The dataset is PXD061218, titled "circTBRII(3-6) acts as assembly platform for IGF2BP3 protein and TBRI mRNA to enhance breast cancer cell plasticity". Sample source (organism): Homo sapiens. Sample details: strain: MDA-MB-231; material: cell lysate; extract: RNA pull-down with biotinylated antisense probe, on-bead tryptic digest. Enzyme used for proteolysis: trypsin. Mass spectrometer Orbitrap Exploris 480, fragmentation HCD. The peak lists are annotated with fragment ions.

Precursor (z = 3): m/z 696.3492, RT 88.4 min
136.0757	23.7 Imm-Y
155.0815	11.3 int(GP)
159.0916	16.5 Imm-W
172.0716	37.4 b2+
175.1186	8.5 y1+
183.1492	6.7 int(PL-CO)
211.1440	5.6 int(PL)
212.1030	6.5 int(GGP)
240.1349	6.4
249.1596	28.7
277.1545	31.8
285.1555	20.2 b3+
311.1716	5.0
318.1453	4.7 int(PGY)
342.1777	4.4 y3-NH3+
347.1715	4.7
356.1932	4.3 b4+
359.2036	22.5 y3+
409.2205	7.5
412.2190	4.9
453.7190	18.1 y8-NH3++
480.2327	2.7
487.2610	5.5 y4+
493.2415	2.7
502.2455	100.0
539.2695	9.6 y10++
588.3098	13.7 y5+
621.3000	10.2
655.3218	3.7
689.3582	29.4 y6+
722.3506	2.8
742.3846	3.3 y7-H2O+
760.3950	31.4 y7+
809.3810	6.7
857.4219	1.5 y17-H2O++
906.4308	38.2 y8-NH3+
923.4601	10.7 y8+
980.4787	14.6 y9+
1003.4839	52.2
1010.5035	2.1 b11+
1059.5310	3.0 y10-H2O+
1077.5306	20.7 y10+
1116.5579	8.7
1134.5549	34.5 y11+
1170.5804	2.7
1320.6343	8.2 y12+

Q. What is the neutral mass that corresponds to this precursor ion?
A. M = (m/z − 1.00728) × 3 = 2086.026 Da.

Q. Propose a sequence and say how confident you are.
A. {"GNLASGGPLWGPGYATTQPSR": "near certain"}

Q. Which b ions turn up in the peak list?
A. b2, b3, b4 and b11.

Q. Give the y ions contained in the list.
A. y1, y3, y4, y5, y6, y7, y8, y9, y10, y11 and y12.